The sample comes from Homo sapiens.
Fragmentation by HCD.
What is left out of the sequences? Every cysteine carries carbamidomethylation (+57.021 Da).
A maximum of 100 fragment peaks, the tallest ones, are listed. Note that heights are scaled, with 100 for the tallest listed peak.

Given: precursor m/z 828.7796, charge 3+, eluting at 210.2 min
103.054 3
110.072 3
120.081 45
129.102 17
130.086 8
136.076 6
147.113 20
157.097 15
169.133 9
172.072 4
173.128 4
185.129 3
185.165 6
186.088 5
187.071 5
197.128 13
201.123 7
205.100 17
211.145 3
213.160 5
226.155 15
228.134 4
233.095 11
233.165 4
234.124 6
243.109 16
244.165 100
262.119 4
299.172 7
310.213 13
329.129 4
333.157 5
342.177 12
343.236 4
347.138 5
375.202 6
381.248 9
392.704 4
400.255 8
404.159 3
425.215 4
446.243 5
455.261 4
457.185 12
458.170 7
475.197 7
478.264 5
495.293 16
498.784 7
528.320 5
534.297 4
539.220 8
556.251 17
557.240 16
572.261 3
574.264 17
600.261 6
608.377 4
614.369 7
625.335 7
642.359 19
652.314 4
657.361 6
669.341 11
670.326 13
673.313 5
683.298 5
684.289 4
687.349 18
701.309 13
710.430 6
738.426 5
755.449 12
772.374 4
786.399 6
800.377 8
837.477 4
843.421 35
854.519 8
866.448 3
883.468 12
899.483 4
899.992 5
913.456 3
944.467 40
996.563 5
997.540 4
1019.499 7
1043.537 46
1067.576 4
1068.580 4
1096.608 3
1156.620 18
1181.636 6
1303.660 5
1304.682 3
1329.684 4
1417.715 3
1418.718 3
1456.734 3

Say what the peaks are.
120.081,imm F
129.102,y1-H2O
130.086,y1-NH3
147.113,y1
157.097,int. GV
169.133,int. PV-CO
172.072,int. NG
173.128,int. VT-CO
185.129,int. LA
185.165,int. VI-CO
186.088,int. AN
187.071,int. GE
197.128,int. PV
201.123,int. VT
205.100,a2
211.145,int. IP
213.160,int. VI
226.155,y2-H2O
228.134,int. GAV
233.095,b2
234.124,int. NF-CO
243.109,int. NGA
244.165,y2
262.119,int. NF
299.172,int. LAN
310.213,int. VIP
329.129,b3-H2O
333.157,int. ANF
342.177,int. NGAV
343.236,y3
347.138,b3
375.202,int. NFI
381.248,int. AVIP
400.255,y4
404.159,b4
446.243,int. LANF
457.185,b5-H2O
458.170,b5-NH3
475.197,b5
495.293,int. PVLAN
556.251,b6-H2O
557.240,b6-NH3
574.264,b6
642.359,int. PVLANF
657.361,y6
669.341,b7-H2O
670.326,b7-NH3
687.349,b7
786.399,y7
843.421,y8
866.448,b9-NH3
883.468,b9
899.483,y17(2+)
899.992,y17(2+)+i
944.467,y9
996.563,b10
1043.537,y10
1156.620,y11
1181.636,b12

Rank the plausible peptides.
1. TMNGAVIPVLANFIVTGEEQGVPK	almost certain, 99%

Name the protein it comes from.
Methylmalonyl-CoA mutase, mitochondrial (MMUT, P22033), residues 187 to 210.

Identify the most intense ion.
m/z 244.165 = y2; the last 2 residues (PK), charge 1+.

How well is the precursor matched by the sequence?
Theory gives m/z 828.7771; the error is then +3.0 ppm.

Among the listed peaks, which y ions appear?
y1, y2, y3, y4, y6, y7, y8, y9, y10, y11 and y17.